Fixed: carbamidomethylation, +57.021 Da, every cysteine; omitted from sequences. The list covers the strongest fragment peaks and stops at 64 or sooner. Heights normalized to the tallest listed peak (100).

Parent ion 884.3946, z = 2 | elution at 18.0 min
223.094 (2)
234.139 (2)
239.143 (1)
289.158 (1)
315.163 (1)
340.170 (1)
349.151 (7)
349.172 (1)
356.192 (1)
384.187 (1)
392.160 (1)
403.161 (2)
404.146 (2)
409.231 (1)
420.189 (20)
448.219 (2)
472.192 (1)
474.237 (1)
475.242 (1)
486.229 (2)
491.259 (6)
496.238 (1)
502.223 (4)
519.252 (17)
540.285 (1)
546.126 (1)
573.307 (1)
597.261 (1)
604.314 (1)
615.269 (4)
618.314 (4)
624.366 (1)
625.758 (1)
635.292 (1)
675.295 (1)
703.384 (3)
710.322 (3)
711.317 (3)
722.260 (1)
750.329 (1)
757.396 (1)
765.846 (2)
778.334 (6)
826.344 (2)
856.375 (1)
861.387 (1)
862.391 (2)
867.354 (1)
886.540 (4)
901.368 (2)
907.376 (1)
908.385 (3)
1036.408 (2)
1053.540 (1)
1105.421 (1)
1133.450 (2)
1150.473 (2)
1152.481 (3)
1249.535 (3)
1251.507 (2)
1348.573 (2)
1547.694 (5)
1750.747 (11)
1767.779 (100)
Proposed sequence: GYQAVVNEEYEHDSK
Confidence: near certain, 99%
Modified residues: none; Theoretical neutral mass: 1766.7748 Da; Explained intensity: 72%; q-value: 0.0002; Protein match: Transcriptional regulator, AsnC family (Amuc_1770, B2UMN2); Location: 47-61; Species: Akkermansia muciniphila; Precursor neutral mass: 1766.775 Da
Annotated peaks: 349.15 -> b3, 349.17 -> y3, 403.16 -> b4-NH3, 420.19 -> b4, 486.23 -> y4, 491.26 -> a5, 502.22 -> b5-NH3, 519.25 -> b5, 597.26 -> y5-H2O, 615.27 -> y5, 618.31 -> b6, 710.32 -> b12²⁺, 765.85 -> y13-NH3²⁺, 778.33 -> y6, 907.38 -> y7, 1036.41 -> y8, 1133.45 -> y9-NH3, 1150.47 -> y9, 1249.54 -> y10, 1547.69 -> y13, 1767.78 -> p

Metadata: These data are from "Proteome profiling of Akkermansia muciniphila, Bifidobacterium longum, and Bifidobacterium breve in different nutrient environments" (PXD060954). The sample was obtained from Akkermansia muciniphila ATCC BAA-835. Sample conditions: strain: ATCC BAA-835; treatment: monoculture; medium: BHI base medium; material: cell pellet; time: 24 h. Peptides were produced with trypsin as the protease. Instrument = timsTOF Pro.